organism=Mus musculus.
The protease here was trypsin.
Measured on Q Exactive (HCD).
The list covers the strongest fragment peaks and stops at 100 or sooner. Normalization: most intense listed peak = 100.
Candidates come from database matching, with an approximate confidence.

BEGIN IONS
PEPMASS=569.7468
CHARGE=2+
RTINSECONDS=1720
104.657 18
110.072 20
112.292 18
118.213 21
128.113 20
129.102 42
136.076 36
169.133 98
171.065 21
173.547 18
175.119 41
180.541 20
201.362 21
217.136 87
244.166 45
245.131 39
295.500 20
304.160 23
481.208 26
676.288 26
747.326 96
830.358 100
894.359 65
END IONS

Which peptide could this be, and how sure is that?
LMM[Oxidation]AQDEER - secure, 99%

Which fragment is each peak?
y_1 at 175.119 | y_2 at 304.160 | y_5 at 676.288 | y_6 at 747.326 | y_7 at 894.359 | b_2 at 245.131 | y_7-CH4SO at 830.358 | a_2 at 217.136

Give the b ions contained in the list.
b2.